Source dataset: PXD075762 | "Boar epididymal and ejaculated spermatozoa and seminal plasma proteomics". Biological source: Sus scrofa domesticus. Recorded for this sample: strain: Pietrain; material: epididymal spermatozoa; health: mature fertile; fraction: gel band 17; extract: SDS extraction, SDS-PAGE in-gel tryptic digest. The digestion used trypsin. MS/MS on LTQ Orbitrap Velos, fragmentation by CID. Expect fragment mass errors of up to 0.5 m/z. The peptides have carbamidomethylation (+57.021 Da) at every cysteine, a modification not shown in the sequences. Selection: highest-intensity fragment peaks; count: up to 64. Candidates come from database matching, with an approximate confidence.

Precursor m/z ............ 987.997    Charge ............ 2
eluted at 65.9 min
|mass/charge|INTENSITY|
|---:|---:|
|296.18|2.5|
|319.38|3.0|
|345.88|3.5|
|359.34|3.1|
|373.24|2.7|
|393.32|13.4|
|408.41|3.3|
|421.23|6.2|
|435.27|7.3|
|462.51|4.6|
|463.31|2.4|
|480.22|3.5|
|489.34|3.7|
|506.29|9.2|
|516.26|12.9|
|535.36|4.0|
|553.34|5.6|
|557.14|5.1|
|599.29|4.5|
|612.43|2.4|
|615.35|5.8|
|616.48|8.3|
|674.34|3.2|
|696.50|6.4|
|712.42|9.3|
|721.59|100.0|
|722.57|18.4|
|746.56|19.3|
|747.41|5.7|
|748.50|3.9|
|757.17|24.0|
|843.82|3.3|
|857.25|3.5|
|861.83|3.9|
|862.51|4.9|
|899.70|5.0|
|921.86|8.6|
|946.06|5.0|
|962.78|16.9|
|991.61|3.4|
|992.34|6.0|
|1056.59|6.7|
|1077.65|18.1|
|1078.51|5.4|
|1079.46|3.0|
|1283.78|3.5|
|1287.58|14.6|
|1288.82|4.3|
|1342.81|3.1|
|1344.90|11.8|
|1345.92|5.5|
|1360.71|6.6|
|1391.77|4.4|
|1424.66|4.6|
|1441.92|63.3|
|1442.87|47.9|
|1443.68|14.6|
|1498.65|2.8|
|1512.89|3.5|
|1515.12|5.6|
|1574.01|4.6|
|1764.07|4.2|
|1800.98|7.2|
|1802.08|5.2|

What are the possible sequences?
VLSYAPGPLDTDMQQIAR (firm, 99%)

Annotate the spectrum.
y3 = 359.34, a4 = 435.27, a5 = 506.29, b5-H2O = 516.26, y5 = 615.35, y13-H2O 2+ = 712.42, y13 2+ = 721.59, y6 = 746.56, y6 isotope = 747.41, y14 2+ = 757.17, y8 = 962.78, y9 = 1077.65, y9 isotope = 1078.51, y11 = 1287.58, b13-H2O = 1342.81, y12 = 1344.90, y12 isotope = 1345.92, b13 = 1360.71, y13 = 1441.92, y13 isotope = 1442.87, y14 = 1512.89, b17 = 1800.98, b17 isotope = 1802.08

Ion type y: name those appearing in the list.
y3, y5, y6, y8, y9, y11, y12, y13 and y14.